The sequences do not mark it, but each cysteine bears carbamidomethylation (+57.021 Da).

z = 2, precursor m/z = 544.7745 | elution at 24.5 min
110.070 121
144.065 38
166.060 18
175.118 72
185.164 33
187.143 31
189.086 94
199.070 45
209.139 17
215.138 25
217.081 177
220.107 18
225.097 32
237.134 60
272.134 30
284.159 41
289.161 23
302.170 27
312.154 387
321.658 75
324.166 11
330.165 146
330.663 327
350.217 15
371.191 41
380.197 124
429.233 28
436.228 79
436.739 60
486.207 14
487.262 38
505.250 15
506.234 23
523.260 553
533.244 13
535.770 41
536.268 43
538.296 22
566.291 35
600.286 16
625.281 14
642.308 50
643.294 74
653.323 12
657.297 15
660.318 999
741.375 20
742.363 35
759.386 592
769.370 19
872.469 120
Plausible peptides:
- N(+0.98)TIVHSFNR (confidence 99%)
Mass error: -6.1 ppm | Cleavages seen: 8 of 8 | From protein: Aconitate hydratase A (Fjoh_1952, A5FII8) | Location: 451-459 | Organism: Flavobacterium johnsoniae | Order not fixed by the main ion series: none
Marked peaks:
* 660.318 = y5+
* 759.386 = y6+
* 523.260 = y4+
* 312.154 = b3-H2O+
* 330.663 = y5++
* 217.081 = b2+
* 330.165 = b3+
* 380.197 = y6++
* 110.070 = immonium H
* 872.469 = y7+
* 189.086 = a2+
* 436.228 = y3+
* 321.658 = y5-H2O++
* 643.294 = y5-NH3+
* 175.118 = y1+
* 436.739 = y7++
* 237.134 = internal-VH
* 642.308 = y5-H2O+
* 199.070 = b2-H2O+
* 536.268 = prec-H2O++ isotope
* 535.770 = prec-H2O++
* 371.191 = y6-H2O++
* 487.262 = y8++
* 566.291 = b5+
* 742.363 = y6-NH3+
* 225.097 = internal-HS
* 187.143 = internal-TI-CO
* 272.134 = y2-NH3+
* 429.233 = b4+
* 302.170 = a3+
* 215.138 = internal-TI
* 506.234 = y4-NH3+
* 289.161 = y2+
* 538.296 = a5+
* 741.375 = y6-H2O+
* 209.139 = internal-VH-CO
* 350.217 = internal-IVH
* 505.250 = y4-H2O+
* 486.207 = internal-HSFN
* 653.323 = b6+
* 324.166 = internal-VHS

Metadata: Biological source: Flavobacterium johnsoniae UW101. Sample conditions: strain: UW101; material: soluble fraction; extract: SDS-PAGE gel bands, trypsin digest. Cleaved with trypsin. Tandem mass spectra were obtained on Orbitrap Fusion Lumos.